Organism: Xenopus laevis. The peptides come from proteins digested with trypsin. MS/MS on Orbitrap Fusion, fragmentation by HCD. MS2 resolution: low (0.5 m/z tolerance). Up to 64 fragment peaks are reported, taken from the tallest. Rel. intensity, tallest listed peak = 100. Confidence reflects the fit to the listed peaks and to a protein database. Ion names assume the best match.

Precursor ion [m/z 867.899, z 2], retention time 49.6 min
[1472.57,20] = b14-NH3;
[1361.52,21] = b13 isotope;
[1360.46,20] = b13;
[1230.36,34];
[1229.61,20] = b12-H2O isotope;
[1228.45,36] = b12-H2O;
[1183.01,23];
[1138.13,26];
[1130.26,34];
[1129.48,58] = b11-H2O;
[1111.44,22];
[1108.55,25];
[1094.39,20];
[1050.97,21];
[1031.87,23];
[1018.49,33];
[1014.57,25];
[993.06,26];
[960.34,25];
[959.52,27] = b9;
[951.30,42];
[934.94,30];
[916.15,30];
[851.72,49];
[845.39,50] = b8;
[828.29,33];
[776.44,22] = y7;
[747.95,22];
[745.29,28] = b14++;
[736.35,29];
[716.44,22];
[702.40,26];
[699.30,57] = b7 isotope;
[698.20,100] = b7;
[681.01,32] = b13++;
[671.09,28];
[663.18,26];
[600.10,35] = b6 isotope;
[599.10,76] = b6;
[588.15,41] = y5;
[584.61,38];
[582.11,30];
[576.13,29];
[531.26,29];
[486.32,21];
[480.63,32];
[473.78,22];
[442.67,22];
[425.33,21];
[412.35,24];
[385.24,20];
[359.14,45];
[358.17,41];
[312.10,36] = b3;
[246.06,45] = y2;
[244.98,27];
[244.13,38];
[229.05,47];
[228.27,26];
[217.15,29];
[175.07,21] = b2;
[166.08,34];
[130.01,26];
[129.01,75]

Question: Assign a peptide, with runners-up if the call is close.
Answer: SSHSEAVFNSTVNENL (firm)